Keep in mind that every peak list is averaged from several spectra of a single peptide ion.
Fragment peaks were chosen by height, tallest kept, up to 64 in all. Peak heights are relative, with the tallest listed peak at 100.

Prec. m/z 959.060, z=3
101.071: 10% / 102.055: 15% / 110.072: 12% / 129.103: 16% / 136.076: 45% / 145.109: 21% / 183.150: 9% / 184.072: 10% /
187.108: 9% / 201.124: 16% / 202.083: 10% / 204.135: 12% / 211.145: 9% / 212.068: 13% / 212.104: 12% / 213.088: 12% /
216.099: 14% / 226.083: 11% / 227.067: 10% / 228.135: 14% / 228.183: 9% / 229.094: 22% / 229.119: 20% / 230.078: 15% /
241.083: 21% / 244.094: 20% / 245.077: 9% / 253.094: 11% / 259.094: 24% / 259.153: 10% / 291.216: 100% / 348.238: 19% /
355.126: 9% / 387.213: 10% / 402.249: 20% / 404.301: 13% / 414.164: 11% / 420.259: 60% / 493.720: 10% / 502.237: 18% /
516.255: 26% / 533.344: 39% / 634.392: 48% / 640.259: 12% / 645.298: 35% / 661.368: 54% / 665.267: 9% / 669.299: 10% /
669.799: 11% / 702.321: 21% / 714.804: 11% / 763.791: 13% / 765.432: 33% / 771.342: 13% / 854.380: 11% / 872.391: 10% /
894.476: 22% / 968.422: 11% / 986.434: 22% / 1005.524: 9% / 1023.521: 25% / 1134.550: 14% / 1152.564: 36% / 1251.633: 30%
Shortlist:
#1 [iTRAQ4plex]-NQEEGS[Phospho]TNC[Carbamidomethyl]S[Phospho]NVVEEEMTLEK[iTRAQ4plex] (prob. 80%)
#2 [iTRAQ4plex]-NQEEGST[Phospho]NC[Carbamidomethyl]S[Phospho]NVVEEEMTLEK[iTRAQ4plex] (prob. 15%)
These differ only in where the modification sits.
Matched peaks under the best match:
101.071 imm(Q)
102.055 imm(E)
145.109 tag ion
201.124 VE-CO internal
216.099 TN internal
229.119 VE internal
241.083 EE-H2O internal
259.094 EE internal
259.153 b1
291.216 y1
387.213 b2
402.249 y2-H2O
420.259 y2
516.255 b3
533.344 y3
634.392 y4
645.298 b4
702.321 b5
765.432 y5
771.342 b6-H3PO4
872.391 b7-H3PO4
894.476 y6
986.434 b8-H3PO4
1023.521 y7
1134.550 y8-H2O
1152.564 y8
1251.633 y9

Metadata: Organism(s): Plasmodium falciparum. Spectra were acquired by HCD fragmentation.